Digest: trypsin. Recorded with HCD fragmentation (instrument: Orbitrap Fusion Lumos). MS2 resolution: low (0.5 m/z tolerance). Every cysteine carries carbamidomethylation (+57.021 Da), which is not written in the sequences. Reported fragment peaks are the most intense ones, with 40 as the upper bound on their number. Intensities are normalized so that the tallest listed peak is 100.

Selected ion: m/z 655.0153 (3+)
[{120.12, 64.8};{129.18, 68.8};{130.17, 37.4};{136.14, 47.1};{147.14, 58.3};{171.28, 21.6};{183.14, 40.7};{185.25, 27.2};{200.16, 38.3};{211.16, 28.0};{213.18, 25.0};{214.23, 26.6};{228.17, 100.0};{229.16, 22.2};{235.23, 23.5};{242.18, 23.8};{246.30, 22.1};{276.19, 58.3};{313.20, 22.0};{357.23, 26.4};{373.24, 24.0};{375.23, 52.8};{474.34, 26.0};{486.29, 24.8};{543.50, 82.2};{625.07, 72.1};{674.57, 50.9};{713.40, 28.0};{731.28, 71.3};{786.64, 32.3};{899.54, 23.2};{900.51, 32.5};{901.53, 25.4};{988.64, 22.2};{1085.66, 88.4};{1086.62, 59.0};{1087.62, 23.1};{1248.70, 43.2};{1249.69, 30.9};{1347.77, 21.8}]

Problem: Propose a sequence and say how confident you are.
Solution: LNFQIVYPNDRDDLLK [99%]

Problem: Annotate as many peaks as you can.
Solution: [(120.12, "Imm-F"), (129.18, "y1-H2O"), (136.14, "Imm-Y"), (147.14, "y1"), (200.16, "a2"), (211.16, "b2-NH3"), (228.17, "b2"), (242.18, "y2-H2O"), (357.23, "b3-H2O"), (373.24, "y3"), (375.23, "b3"), (543.50, "y9++"), (625.07, "y10++"), (674.57, "y11++"), (731.28, "y12++"), (988.64, "y8"), (1085.66, "y9"), (1086.62, "y9 M+1"), (1248.70, "y10"), (1249.69, "y10 M+1"), (1347.77, "y11")]

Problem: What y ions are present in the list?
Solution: y1, y3, y8, y9, y10, y11 and y12.

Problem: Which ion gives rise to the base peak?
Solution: For m/z 228.17, the assignment is b2: the first 2 residues (LN), charge 1+.